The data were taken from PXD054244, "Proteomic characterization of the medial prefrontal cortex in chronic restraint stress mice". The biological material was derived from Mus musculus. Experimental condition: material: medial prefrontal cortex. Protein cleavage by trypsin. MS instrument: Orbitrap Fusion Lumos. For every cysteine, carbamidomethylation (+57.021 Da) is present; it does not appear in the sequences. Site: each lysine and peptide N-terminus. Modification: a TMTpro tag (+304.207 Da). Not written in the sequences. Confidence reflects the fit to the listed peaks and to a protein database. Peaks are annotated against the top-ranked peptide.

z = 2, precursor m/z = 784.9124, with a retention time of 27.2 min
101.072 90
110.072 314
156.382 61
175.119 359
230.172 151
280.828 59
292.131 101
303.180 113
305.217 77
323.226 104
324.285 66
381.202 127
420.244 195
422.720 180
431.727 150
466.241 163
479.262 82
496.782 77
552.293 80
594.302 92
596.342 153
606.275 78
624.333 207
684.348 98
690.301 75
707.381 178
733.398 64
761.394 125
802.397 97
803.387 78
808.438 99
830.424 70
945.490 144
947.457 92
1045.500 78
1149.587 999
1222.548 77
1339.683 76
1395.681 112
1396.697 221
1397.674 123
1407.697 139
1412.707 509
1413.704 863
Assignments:
immonium Q	101.07
immonium H	110.07
y1	175.12
internal QY	292.13
y2	303.18
tag ion	305.22
b1	420.24
b5-H2O^2	422.72
b5^2	431.73
y3	466.24
b6-H2O^2	479.26
b7^2	552.29
y4	594.30
a3	596.34
b3	624.33
y5	707.38
a4	733.40
b4	761.39
y6	808.44
y7	945.49
y9	1149.59
Interpretation: DGFHTLQYQR
Confidence in the match: 0.99
Modified residues: only the fixed ones; Theoretical neutral mass: 1567.8068 Da; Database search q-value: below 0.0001; Order not shown by the fragments: G2-F3